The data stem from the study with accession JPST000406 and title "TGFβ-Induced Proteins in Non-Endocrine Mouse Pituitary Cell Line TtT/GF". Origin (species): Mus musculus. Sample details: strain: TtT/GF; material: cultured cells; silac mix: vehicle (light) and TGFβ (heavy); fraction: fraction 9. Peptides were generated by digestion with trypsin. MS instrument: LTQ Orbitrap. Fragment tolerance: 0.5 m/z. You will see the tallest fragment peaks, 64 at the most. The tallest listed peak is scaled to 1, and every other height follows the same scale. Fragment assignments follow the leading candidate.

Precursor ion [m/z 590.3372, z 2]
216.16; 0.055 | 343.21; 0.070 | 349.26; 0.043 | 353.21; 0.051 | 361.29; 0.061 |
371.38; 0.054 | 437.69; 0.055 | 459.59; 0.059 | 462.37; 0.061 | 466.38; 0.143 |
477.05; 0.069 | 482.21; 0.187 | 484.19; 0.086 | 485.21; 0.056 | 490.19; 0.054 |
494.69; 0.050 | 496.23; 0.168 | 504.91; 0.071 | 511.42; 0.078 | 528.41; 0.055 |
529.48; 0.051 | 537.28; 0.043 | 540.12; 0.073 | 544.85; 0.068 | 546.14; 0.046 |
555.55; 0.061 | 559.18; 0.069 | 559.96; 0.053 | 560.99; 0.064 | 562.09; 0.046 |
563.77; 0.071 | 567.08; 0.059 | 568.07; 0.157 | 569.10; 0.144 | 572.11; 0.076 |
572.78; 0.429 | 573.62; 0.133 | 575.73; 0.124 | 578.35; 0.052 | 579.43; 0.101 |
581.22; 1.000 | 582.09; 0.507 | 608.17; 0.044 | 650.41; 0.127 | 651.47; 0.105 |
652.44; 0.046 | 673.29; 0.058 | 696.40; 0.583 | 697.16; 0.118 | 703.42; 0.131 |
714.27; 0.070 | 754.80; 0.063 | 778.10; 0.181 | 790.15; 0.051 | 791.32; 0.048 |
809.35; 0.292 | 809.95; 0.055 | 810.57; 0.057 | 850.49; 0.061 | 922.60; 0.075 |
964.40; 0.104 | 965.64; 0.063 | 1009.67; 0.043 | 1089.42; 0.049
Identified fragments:
mz,ion
343.21,a4
353.21,b4-H2O
466.38,b5-H2O
482.21,y4
484.19,b5
496.23,y9-H2O^2+
696.40,y6
809.35,y7
Interpretation: IGSLIDVNQSK(+6) (very high)
Elemental formula: C44[13C]6H88N14O18; Theoretical neutral mass: 1178.6602 Da; Mass error: -0.3 ppm; Intensity explained: 21%; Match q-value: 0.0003; Residues the ladder does not order: I1-L4, D6-V7, N8-K11